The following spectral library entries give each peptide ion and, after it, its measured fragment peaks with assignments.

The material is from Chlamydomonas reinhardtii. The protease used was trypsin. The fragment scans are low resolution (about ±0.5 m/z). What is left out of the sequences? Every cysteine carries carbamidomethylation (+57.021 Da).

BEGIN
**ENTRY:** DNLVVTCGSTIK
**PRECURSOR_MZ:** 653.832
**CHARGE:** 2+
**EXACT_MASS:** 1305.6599
230.1|155 "b2"
315.1|51 "a3"
343.1|369 "b3"
361.2|85 "y3"
414.2|66 "a4"
442.2|412 "b4"
443.3|87 "b4 13C"
448.3|103 "y4"
505.3|94 "y5"
524.3|86 "b5-NH3"
539.6|52 "y10^2"
541.3|202 "b5"
635.7|186
636.3|105
642.4|107 "b6"
644.7|240 "parent-H2O^2"
645.3|166
665.3|146 "y6"
666.3|47 "y6 13C"
720.1|77
766.4|495 "y7"
767.4|147 "y7 13C"
858.4|153
859.4|128 "b8"
860.4|47 "b8 13C"
865.5|1000 "y8"
866.4|320 "y8 13C"
946.5|53
964.6|336 "y9"
965.5|154 "y9 13C"
999.6|53
1046.6|176
1047.6|115
1048.5|50
1077.6|47 "y10"
1142.6|51 "b11-H2O"
1160.7|60 "b11"
1177.7|141
1178.6|109
1179.7|46
END
Confidence: confident

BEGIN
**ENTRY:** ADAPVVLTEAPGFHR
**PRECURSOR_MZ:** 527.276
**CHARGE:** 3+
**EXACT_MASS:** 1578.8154
187.1|59 "b2"
258.1|80 "b3"
307.2|49 "y5^2"
309.1|98
337.1|51 "b4-H2O"
409.9|43
436.2|48 "b5-H2O"
441.8|465 "y12^3"
445.4|48
457.9|99 "y8^2"
465.5|416 "y13^3"
468.1|105
501.2|38
501.9|49
505.6|372
507.0|78
509.2|76
510.0|63
513.5|38
514.4|235 "y9^2"
515.4|195
518.0|85
518.9|72
520.6|111
559.5|194
560.4|52
564.0|172 "y10^2"
605.1|48
613.5|592 "y11^2 or y5"
614.4|72
628.7|52
662.1|1000 "y12^2"
662.9|129
667.0|45
697.6|739 "y13^2"
698.4|134
710.5|128
755.1|112 "y14^2"
839.5|44
840.5|61
END
Confidence: confident